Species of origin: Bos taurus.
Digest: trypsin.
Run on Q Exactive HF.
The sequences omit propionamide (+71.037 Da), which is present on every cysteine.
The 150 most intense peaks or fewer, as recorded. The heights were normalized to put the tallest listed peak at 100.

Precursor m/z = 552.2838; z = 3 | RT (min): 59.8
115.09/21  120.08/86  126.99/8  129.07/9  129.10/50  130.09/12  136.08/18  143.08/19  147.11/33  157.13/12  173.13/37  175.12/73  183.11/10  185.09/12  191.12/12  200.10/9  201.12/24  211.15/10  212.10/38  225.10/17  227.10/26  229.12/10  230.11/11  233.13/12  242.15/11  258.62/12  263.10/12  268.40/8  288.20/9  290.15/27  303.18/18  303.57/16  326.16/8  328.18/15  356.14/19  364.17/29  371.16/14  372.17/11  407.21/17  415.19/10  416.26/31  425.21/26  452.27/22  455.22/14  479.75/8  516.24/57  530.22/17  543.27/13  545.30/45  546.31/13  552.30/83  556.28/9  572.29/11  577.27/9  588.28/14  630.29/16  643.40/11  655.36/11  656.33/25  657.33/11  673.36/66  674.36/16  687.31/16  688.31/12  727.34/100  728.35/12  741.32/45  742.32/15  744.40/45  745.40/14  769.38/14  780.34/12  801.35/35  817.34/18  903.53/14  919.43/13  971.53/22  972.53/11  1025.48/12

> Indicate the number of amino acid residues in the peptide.
Residue count: 16.

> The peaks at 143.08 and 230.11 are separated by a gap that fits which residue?
They sit 87.03 apart, and that matches serine (S) (residue mass 87.03).

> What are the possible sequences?
AASPEEVGGLAQELQR
Chance of being right: 0.99

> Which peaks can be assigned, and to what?
115.09 a2; 143.08 b2; 175.12 y1; 212.10 b3-18; 230.11 b3; 242.15 int. GLA; 303.18 y2; 328.18 y5-18^2; 356.14 int. PEE; 416.26 y3; 545.30 y4; 546.31 y4 13C; 655.36 y5-18; 656.33 y5-17; 657.33 y5-17 13C; 673.36 y5; 744.40 y6; 745.40 y6 13C; 780.34 b9-18; 971.53 y9; 972.53 y9 13C

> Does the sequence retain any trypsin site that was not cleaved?
The peptide contains none.

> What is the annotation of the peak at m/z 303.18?
m/z 303.18 is identified as y2, representing the last 2 residues (QR), charge 1+.

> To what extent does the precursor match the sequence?
Expected m/z 552.2847; deviation -1.6 ppm.